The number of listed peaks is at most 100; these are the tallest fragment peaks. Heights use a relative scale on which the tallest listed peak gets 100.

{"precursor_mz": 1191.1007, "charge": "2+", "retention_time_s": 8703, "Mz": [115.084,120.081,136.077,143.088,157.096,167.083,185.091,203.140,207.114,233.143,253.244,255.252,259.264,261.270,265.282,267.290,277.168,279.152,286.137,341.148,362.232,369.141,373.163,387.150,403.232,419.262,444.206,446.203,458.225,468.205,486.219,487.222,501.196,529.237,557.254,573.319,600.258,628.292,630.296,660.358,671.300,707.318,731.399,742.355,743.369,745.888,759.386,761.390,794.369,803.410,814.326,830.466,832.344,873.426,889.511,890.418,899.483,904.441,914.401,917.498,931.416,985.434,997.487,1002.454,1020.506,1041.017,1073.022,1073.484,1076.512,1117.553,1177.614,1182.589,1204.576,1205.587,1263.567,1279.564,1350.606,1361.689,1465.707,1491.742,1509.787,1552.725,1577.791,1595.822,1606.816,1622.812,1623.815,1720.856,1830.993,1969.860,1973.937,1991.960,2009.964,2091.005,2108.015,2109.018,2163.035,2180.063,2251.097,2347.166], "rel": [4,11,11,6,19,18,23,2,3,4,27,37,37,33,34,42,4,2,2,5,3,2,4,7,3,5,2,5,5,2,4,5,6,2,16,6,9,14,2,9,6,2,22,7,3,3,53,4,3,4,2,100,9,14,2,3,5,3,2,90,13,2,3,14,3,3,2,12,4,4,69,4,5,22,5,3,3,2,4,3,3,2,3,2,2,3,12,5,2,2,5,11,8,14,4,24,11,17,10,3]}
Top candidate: [TMTpro]-GGPGSAVSPYPSFNPSSDVAAL (firm)
Elemental formula: C100[13C]7H162N24[15N]2O35 | Calculated monoisotopic mass: 2380.1871 Da | Error: -0.1 ppm | Share of listed intensity explained: 46%
Peak assignments: 120.081 is imm F; 136.077 is imm Y; 157.096 is SP-CO internal; 185.091 is SP internal; 203.140 is y2; 286.137 is DVA internal; 362.232 is b1; 387.150 is PSSD internal; 419.262 is b2; 446.203 is PSFN internal; 486.219 is PSSDV internal; 557.254 is PSSDVA internal; 660.358 is b5; 731.399 is b6; 759.386 is y8; 830.466 is b7; 873.426 is y9; 899.483 is b8-H2O; 917.498 is b8; 1020.506 is y10; 1177.614 is b10; 1182.589 is precursor-NH3(2+); 1204.576 is y12; 1350.606 is y13-NH3; 1361.689 is b12; 1622.812 is b14; 2091.005 is b19-NH3; 2108.015 is b19

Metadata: Sample source (organism): Cricetulus griseus. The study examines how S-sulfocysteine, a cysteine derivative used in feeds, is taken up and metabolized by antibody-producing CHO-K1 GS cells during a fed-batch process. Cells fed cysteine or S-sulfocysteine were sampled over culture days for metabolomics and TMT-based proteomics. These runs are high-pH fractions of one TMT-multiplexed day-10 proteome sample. Cell pellets lysed in RIPA, reduced/alkylated, on-bead trypsin digestion (KingFisher), TMTpro 16plex labeling, mixed, high-pH reversed-phase fractionation; nanoLC on Aurora C18 column with timsTOF Pro in DDA-PASEF positive mode. The protein sample was treated with trypsin for digestion. Measured on timsTOF Pro.